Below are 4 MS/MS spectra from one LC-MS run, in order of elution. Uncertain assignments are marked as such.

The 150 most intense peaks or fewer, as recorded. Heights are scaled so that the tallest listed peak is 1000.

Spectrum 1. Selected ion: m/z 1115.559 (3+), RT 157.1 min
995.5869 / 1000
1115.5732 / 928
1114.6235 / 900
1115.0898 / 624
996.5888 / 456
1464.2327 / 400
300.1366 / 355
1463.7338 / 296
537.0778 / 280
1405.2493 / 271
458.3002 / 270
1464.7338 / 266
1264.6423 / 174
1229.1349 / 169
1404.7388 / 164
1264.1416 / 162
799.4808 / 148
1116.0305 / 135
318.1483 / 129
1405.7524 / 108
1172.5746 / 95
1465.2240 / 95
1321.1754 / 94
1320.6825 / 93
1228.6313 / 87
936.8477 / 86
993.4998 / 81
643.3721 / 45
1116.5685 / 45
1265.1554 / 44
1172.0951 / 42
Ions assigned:
y4	458.3002
y6	643.3721
y8	799.4808
y10	995.5869
y24(2+)	1172.0951
y25(2+)	1228.6313
y26(2+)	1264.1416
y27(2+)	1320.6825
y30(2+)	1463.7338
b3	318.1483
b3-H2O	300.1366
y10 M+1	996.5888
y25(2+) M+1	1229.1349
y26(2+) M+1	1264.6423
y27(2+) M+1	1321.1754
y30(2+) M+1	1464.2327
y30(2+) M+2	1464.7338
y30(2+) M+3	1465.2240
Sequence: VSMVGNDLALDSGVGTC(cam)GKDGQSVPVGVGQPTLK isolated at M+2 [90%]
Calculated monoisotopic mass: 3341.6595 Da
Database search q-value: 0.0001
Source protein: Protease involved in Microcin B17 maturation and in sensitivity to the DNA gyrase inhibitor LetD (tldD, Q88PB0)
Residues whose order the peaks leave open: V1-M3, G5-D7, D11-V24, P25-V26, G27-V28, G29-Q30, P31-K34

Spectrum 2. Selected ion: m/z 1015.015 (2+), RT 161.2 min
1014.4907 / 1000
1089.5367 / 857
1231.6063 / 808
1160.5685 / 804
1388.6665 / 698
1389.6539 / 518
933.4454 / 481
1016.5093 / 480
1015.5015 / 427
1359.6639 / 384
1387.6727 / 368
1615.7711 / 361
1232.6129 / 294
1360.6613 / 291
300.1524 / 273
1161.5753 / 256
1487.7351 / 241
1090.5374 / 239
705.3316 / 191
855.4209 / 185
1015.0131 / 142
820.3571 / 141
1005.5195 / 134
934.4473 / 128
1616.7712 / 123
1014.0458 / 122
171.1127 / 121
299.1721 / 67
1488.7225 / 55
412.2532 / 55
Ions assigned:
y6	705.3316
y7	820.3571
y8	933.4454
y10	1089.5367
y11	1160.5685
y12	1231.6063
y13	1359.6639
y14	1487.7351
y16	1615.7711
b2	171.1127
b3	300.1524
p-H2O(2+)	1005.5195
internal AAGV	299.1721
y8 M+1	934.4473
y10 M+1	1090.5374
y11 M+1	1161.5753
y12 M+1	1232.6129
y13 M+1	1360.6613
y16 M+1	1616.7712
Sequence: VAELGAQQAAGVLDEAQMAR isolated at M+1 [99%]
Calculated monoisotopic mass: 2027.0106 Da
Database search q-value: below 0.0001
Source protein: Cytochrome c-type biogenesis protein (cycH, A0A140FWM3)
Residues whose order the peaks leave open: V1-A2, G5-A6, G11-V12, E15-R20

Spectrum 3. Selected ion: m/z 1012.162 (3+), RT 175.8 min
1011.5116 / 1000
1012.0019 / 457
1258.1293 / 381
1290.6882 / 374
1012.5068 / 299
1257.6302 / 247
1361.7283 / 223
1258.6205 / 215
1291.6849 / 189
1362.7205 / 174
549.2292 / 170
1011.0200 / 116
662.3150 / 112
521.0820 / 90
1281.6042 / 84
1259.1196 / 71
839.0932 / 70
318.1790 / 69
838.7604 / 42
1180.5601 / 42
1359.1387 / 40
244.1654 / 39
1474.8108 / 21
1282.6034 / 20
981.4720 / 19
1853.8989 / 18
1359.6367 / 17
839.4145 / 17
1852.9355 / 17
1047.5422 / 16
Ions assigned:
y8	981.4720
y10	1180.5601
y11	1281.6042
y16	1852.9355
y22(2+)	1257.6302
b3	318.1790
b17	1853.8989
internal PYGSEK	662.3150
y22(2+) M+1	1258.1293
y22(2+) M+2	1258.6205
y22(2+) M+3	1259.1196
y11 M+1	1282.6034
Sequence: GFLSDPYGSEKPLFTITAQNADQYKDK isolated at M+1 [60%]

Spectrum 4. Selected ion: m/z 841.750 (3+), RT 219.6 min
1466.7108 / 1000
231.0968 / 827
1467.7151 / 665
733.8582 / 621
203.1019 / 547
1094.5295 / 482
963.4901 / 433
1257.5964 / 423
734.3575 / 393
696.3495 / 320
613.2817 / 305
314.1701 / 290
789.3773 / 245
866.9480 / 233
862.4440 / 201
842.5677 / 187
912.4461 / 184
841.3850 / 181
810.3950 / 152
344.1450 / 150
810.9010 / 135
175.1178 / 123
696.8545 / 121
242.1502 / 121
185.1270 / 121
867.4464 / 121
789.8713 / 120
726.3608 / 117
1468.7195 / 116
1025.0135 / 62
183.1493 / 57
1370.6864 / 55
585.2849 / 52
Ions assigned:
y1	175.1178
y4	613.2817
y5	726.3608
y6	912.4461
y11	1466.7108
y11(2+)	733.8582
b2	231.0968
y12-NH3(2+)	789.3773
a2	203.1019
internal LQ	242.1502
internal LDD	344.1450
y11(2+) M+1	734.3575
y11 M+1	1467.7151
y11 M+2	1468.7195
Sequence: TELDDLQLQPEQSLWLHWDR isolated at M+1 [45%] or TELDDLQLQPQESLWLHWDR isolated at M+1 [40%]
Another sequence also explains some of the peaks.

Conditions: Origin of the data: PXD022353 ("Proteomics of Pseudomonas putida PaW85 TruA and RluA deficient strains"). The origin of the sample is Pseudomonas putida KT2440. Experimental condition: strain: PaW85 (KT2440 isogenic); material: whole cells; genotype: truA deletion; medium: M9 glucose + casamino acids; time: mid-log phase. Proteins were subjected to digestion with trypsin. The experiment used LTQ Orbitrap XL as its mass spectrometer.